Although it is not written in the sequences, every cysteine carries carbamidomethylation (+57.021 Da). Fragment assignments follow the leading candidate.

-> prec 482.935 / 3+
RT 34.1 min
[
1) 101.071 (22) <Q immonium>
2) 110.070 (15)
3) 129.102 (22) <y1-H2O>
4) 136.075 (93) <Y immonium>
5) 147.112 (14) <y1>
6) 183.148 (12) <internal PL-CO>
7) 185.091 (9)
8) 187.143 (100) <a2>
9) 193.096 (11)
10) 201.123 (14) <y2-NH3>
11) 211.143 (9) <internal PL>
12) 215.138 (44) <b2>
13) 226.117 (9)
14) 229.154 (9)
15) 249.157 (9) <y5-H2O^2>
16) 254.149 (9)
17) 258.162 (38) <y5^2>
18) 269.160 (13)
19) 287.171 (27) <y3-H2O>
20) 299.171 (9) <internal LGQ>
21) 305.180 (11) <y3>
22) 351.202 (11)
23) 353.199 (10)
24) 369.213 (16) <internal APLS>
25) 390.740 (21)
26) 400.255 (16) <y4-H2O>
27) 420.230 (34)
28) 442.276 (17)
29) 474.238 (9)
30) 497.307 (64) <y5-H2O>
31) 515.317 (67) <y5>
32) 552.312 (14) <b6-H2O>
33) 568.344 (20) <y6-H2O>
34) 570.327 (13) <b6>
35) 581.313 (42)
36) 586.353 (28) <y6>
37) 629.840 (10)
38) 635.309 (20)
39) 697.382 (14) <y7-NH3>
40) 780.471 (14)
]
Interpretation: TLLGQGYQAPLSAK
How sure: 0.90
Lower-ranked matches: nothing close
Intensity explained: 72% | Residues the ladder does not order: T1-L2, L3-G6, Y7-Q8, P10-L11, S12-A13

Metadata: The sample: run type: standard. Acquired with HCD fragmentation. Source: synthetic peptides.